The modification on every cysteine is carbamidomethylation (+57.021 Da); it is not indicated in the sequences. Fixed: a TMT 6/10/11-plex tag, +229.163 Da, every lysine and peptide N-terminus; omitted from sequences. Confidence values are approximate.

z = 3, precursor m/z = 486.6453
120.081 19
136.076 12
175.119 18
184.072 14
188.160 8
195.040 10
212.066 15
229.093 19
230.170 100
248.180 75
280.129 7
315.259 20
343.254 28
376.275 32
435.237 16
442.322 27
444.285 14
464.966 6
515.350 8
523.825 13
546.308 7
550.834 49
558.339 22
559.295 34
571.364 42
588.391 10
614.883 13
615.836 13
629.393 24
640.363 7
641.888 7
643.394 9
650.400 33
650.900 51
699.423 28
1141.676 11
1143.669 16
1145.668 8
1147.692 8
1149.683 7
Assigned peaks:
376.28	y1 +K
444.29	y5++
558.34	y7++ +VE
343.25	b1 +I
442.32	b2 +V
571.36	b3 +E
699.42	b4 +Q
515.35	y2-NH3
629.39	y3-NH3
315.26	a1
230.17	tag ion
Plausible peptides:
- IVEQINRK (confidence 0.98)
Modifications: only the fixed ones; Chemical formula: C59[13C]8H118N16[15N]2O17; Calculated mass: 1456.9131 Da; Mass error: +0.6 ppm; Intensity explained: 40%; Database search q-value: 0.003; Source protein: Fermitin family homolog 3 (FERMT3, Q86UX7); Protein positions: 49-56; Order taken from the database: I5-R7

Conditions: Source species: Homo sapiens. Conditions of this sample: material: lung tissue; clinical group: never-smoker lung adenocarcinoma without EGFR or ALK alteration; extract: tryptic peptides, high-pH reversed-phase fraction, global proteome; fraction: 10. Proteins were proteolysed with trypsin. The instrument in this experiment was Q Exactive; ions were fragmented by HCD.